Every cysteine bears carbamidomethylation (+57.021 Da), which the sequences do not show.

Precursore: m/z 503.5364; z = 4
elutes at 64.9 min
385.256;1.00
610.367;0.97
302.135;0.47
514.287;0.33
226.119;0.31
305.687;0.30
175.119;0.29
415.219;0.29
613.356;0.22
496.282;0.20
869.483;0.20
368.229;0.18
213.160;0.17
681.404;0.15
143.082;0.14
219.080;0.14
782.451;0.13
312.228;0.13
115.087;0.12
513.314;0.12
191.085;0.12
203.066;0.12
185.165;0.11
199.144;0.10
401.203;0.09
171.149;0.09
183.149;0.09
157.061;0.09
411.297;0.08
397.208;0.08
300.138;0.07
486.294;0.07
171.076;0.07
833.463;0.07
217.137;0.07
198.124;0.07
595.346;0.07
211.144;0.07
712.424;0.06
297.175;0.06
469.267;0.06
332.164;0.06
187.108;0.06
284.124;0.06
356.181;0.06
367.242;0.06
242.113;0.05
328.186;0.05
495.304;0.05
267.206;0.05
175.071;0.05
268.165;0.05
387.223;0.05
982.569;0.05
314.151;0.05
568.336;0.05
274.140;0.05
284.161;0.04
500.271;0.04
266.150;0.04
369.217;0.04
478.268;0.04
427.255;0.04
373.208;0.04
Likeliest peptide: SDVLVVVVSMLSTAPQPIR
Reliability: secure
Modified residues: none
Formula: C89H155N23O27S
Calculated monoisotopic mass: 2010.1183 Da
Precursor error: -0.9 ppm
Explained intensity: 83%
Bond coverage: 14 of 18
Source protein: ADP-ribosylation factor-binding protein GGA1 (GGA1, Q9UJY5)
Neutral mass: 2010.116 Da
Order not fixed by the main ion series: S1-D2, V8-M10, P17-I18
Fragment matches:
171.149  VV-CO internal
175.071  a2
175.119  y1
183.149  PI-CO internal
185.165  VL-CO internal
187.108  VS internal
191.085  SM-CO internal
198.124  PQ-CO internal
199.144  VV internal
203.066  b2
211.144  PI internal
213.160  VL internal
219.080  SM internal
226.119  PQ internal
274.140  a3
284.124  b3-H2O
297.175  y5-NH3 2+
302.135  b3
305.687  y5 2+
312.228  VLV internal
314.151  SML-H2O internal
328.186  DVL internal
332.164  SML internal
367.242  y3-H2O
368.229  y3-NH3
373.208  LSTA internal
385.256  y3
387.223  a4
397.208  b4-H2O
411.297  VLVV internal
415.219  b4
427.255  DVLV internal
486.294  a5
495.304  y4-H2O
513.314  y4
514.287  b5
595.346  b6-H2O
610.367  y5
613.356  b6
681.404  y6
712.424  b7
782.451  y7
869.483  y8
982.569  y9

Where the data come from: The sample comes from Homo sapiens. Digestion: trypsin. Fragmentation type: HCD.